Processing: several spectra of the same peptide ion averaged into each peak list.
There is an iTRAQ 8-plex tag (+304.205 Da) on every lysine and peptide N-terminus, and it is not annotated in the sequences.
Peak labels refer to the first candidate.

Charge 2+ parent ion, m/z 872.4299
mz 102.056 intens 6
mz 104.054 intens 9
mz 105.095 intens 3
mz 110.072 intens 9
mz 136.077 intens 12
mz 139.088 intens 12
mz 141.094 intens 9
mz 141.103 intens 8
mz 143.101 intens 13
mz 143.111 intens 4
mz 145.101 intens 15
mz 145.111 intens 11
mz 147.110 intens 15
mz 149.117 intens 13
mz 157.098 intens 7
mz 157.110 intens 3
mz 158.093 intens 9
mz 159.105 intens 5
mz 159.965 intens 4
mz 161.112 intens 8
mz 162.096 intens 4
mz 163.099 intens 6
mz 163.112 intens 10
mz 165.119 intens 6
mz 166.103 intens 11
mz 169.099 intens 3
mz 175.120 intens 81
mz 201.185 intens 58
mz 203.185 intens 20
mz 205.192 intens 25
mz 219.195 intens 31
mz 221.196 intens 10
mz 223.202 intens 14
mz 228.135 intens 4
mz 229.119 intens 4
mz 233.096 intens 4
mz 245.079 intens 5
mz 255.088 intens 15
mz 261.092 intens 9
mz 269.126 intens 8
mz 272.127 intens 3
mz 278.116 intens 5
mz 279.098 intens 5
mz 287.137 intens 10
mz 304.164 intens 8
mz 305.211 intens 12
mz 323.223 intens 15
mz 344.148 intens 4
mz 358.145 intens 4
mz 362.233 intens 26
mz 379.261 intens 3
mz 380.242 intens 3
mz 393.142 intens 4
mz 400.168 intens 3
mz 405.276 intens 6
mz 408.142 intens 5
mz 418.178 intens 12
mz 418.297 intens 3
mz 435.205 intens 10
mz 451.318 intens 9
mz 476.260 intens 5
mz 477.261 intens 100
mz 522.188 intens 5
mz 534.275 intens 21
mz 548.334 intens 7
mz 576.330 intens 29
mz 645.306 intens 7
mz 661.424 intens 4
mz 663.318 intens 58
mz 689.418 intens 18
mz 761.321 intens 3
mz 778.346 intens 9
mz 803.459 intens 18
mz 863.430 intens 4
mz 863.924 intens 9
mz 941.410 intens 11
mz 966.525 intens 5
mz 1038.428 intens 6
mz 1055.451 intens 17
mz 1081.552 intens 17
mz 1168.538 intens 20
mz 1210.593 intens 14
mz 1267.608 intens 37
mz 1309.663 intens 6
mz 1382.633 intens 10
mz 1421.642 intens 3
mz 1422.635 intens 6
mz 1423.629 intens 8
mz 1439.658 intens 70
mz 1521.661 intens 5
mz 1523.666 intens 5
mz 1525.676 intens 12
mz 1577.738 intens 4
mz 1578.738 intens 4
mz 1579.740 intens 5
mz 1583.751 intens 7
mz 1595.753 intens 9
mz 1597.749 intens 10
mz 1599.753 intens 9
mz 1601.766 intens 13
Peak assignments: 175.120 is y1+ +R | 304.164 is y2+ +E | 435.205 is y3+ +M | 534.275 is y4+ +V | 663.318 is y5+ +E | 778.346 is y6+ +D | 941.410 is y7+ +Y | 1055.451 is y8+ +N | 1168.538 is y9+ +L | 1267.608 is y10+ +V | 1382.633 is y11+ +D | 362.233 is b1+ +G | 477.261 is b2+ +D | 576.330 is b3+ +V | 689.418 is b4+ +L | 803.459 is b5+ +N | 966.525 is b6+ +Y | 1081.552 is b7+ +D | 1210.593 is b8+ +E | 1309.663 is b9+ +V | 157.110 is y1-H2O+ | 158.093 is y1-NH3+ | 287.137 is y2-NH3+ | 418.178 is y3-NH3+ | 645.306 is y5-H2O+ | 761.321 is y6-NH3+ | 1038.428 is y8-NH3+ | 548.334 is a3+ | 661.424 is a4+ | 863.430 is parent-H2O++ | 863.924 is parent-NH3++ | 228.135 is internal LN | 229.119 is internal EV | 233.096 is internal ME-CO | 245.079 is internal DE | 261.092 is internal ME | 278.116 is internal NY | 279.098 is internal YD | 344.148 is internal DEV | 393.142 is internal NYD | 408.142 is internal YDE | 522.188 is internal NYDE | 102.056 is imm. E | 104.054 is imm. M | 136.077 is imm. Y | 305.211 is whole tag
Assignment: GDVLNYDEVMER (prob. 99%)
PTMs: only the fixed ones
Elemental formula: C67[13C]7H118N19[15N]O26S
Monoisotopic mass: 1742.8452 Da
Intensity explained: 54%
Residues the ladder does not order: none

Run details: The sample originates from Escherichia coli. MS2 fragmentation method: HCD.